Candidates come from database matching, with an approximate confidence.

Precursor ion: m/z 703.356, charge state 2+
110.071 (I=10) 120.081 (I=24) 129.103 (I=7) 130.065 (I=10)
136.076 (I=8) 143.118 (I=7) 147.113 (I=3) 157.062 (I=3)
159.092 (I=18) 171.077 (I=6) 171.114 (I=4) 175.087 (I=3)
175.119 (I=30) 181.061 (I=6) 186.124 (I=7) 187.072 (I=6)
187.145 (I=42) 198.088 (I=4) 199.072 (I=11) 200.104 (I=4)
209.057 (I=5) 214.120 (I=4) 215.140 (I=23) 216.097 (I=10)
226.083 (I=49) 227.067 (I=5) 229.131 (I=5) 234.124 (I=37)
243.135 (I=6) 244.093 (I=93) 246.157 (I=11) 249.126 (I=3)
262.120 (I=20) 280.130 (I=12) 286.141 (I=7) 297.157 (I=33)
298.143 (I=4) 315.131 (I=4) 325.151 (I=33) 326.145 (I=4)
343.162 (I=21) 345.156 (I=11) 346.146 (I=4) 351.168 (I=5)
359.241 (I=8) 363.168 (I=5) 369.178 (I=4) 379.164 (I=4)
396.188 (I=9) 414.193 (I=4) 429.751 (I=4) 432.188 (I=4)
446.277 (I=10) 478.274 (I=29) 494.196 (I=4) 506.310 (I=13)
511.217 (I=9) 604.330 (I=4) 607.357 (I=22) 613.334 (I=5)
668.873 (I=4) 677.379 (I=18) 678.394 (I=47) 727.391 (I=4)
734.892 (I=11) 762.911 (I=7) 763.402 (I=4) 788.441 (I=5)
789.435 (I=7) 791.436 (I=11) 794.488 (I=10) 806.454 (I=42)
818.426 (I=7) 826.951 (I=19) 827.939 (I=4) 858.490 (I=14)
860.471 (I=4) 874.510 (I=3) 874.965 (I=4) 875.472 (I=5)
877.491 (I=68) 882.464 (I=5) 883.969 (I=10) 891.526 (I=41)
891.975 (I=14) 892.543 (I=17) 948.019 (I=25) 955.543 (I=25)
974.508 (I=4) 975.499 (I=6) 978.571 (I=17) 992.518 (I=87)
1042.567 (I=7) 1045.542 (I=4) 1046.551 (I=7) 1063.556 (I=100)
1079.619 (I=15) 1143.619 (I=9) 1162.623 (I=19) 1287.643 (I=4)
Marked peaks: 175.119 y1 +R, 246.157 y2 +A, 359.241 y3 +L, 506.310 y4 +F, 607.357 y5 +T, 678.394 y6 +A, 806.454 y7 +Q, 877.491 y8 +A, 992.518 y9 +D, 1063.556 y10 +A, 1162.623 y11 +V, 244.093 b2 +EN, 343.162 b3 +V, 229.131 y2-NH3, 788.441 y7-H2O, 789.435 y7-NH3, 860.471 y8-NH3, 974.508 y9-H2O, 975.499 y9-NH3, 1045.542 y10-H2O, 226.083 b2-H2O, 227.067 b2-NH3, 325.151 b3-H2O, 396.188 b4-H2O, 511.217 b5-H2O, 216.097 a2, 143.118 internal VA-CO, 171.114 internal VA, 186.124 internal NV-CO, 187.072 internal AD, 200.104 internal AQ, 214.120 internal NV, 249.126 internal TF, 286.141 internal VAD, 315.131 internal DAQ, 120.081 imm(F)
Best match: ENVADAQATFLAR, 0.99
Mods: none | Intensity explained: 53% | Backbone bonds with an ion: 11 of 12 | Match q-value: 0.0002 | Observed mass: 1404.697 Da | Stretches of unproven order: E1-N2
Probable co-eluting peptide: NFTSPPNM[Oxidation]IVIR [z=2] - 262.120 b2, 363.168 b3, 858.490 y7, 955.543 y8, 1143.619 y10

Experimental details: Organism(s): Triticum aestivum. Experimental condition: material: protoplasts; genotype: transient expression of TaSGT1-GFP; treatment: bait TaSGT1-GFP; time: 16 h after transfection; extract: immunoprecipitation eluate. Proteins were cut into peptides with trypsin. Method used for fragmentation: HCD.